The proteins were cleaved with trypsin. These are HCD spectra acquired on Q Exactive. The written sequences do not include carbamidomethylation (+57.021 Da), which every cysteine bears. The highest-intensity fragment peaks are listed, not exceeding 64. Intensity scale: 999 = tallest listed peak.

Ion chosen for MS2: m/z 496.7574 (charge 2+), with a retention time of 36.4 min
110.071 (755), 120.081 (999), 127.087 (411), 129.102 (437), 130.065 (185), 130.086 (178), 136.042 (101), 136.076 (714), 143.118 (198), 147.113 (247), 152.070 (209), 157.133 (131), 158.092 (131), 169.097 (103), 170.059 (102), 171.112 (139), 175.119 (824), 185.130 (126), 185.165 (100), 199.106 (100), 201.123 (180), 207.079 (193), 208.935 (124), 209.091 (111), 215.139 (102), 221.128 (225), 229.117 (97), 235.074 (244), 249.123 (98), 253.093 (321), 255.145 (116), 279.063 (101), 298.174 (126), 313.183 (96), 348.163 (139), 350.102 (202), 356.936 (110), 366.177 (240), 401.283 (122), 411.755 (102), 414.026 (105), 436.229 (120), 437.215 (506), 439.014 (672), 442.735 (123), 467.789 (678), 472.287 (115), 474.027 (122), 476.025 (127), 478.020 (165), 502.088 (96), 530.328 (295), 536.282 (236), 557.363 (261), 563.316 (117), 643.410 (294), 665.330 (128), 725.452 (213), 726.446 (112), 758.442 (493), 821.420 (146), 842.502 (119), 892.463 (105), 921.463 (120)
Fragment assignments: 158.092 = y1-NH3, 175.119 = y1, 207.079 = a2, 235.074 = b2, 350.102 = b3, 401.283 = y3, 530.328 = y4, 643.410 = y5, 758.442 = y6, 921.463 = y7
Call: AM[Dioxidation]DIELLR [90%]
Calculated monoisotopic mass: 991.5008 Da
Intensity explained: 20%
Neutral mass: 991.500 Da